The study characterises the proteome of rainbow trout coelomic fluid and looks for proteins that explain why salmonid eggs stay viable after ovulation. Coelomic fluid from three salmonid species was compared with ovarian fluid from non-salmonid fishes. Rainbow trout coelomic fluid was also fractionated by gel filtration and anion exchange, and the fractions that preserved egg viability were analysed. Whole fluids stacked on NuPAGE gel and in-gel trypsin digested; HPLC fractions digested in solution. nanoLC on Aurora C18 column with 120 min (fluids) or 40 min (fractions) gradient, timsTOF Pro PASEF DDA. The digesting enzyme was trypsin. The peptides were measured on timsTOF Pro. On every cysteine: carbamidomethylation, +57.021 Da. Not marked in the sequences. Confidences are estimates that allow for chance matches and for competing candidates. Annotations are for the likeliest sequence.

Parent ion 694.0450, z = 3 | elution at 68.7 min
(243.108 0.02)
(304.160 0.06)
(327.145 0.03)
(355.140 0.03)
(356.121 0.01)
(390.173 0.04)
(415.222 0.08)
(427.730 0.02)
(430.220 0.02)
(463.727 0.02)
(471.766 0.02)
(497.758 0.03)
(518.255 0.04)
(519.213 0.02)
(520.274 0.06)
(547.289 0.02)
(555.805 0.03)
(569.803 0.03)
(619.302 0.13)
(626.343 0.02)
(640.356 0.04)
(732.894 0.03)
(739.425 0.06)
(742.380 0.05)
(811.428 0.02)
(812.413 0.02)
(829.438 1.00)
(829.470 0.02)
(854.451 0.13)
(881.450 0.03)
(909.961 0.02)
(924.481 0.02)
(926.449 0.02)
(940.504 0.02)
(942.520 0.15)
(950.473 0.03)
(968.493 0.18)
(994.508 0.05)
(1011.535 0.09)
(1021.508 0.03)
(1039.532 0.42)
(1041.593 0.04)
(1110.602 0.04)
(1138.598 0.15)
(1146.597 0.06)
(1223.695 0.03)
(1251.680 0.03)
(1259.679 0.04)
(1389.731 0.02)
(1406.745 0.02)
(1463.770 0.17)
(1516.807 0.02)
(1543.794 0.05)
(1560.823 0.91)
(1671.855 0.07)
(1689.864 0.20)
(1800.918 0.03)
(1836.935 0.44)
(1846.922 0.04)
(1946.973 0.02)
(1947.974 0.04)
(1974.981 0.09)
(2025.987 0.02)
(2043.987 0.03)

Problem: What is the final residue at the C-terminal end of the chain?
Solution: Arginine (R)

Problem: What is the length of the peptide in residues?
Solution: It has 18 residues.

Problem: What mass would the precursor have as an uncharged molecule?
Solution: Take the m/z, subtract 1.00728, multiply what remains by 3, and you get 2079.113 Da.

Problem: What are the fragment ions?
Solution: 304.160 y2 +ER | 518.255 y4 +VD | 619.302 y5 +T | 829.438 y7 +PI | 415.222 y7(2+) | 942.520 y8 +I | 471.766 y8(2+) | 1041.593 y9 +V | 430.220 b3 +LCR | 640.356 b5 +PL | 739.425 b6 +V | 854.451 b7 +D | 427.730 b7(2+) | 968.493 b8 +N | 1039.532 b9 +A | 520.274 b9(2+) | 1138.598 b10 +V | 569.803 b10(2+) | 1251.680 b11 +I | 626.343 b11(2+) | 811.428 y7-H2O | 812.413 y7-NH3 | 940.504 a8 | 1011.535 a9 | 1110.602 a10 | 1223.695 a11

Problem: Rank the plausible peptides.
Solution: LCRPLVDNAVIPITVDER
Confidence: very strong
Probably mixed in: NQFEPGFITFRPINNER, 3+, precursor 693.68. Ions: 243.108 b2 | 390.173 b3 | 742.380 y6 | 1146.597 y9 | 1259.679 y10 | 1406.745 y11 | 1463.770 y12 | 1560.823 y13 | 1689.864 y14 | 1836.935 y15